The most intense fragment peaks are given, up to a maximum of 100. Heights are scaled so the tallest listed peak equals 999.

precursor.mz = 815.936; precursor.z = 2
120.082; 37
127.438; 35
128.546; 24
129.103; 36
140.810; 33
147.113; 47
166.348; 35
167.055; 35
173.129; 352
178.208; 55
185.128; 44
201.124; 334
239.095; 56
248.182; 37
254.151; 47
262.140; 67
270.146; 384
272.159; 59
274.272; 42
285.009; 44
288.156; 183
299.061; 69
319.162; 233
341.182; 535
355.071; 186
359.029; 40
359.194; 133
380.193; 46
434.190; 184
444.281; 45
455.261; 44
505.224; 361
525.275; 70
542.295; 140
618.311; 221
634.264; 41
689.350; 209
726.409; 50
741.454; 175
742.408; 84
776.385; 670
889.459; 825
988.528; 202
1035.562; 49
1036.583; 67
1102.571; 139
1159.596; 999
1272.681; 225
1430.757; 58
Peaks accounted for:
ion	m/z
y_1	147.113
y_2	262.140
y_3	319.162
y_4	434.190
y_5	505.224
y_6	618.311
y_7	689.350
y_8	776.385
y_9	889.459
y_10	988.528
y_11	1102.571
y_12	1159.596
y_13	1272.681
y_15	1430.757
b_2	201.124
b_3	288.156
b_4	359.194
b_8	742.408
y_1-H2O	129.103
b_3-H2O	270.146
b_4-H2O	341.182
a_2	173.129
int. AL	185.128
int. LSA-H2O	254.151
int. LSA	272.159
Sequences that fit: {"SLSALGNVISALADGN(deam)K": "very high"}
PTMs: deamidation on N16 | Chemical formula: C69H119N19O26 | Calculated mass: 1629.8574 Da | Matched intensity: 82% | Bonds covered: 15 of 16 | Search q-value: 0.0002 | Residues the ladder does not order: S1-L2

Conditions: Species listed for the study: Spodoptera frugiperda and Trichoplusia ni. Sample conditions: strain: High Five; material: cells; extract: tryptic peptides, high pH reversed-phase prefractionated; method: MaxQuant Andromeda peak list, HCD FTMS. Digestion of the proteins employed trypsin. Note that fragments of known charge are reported as if singly charged.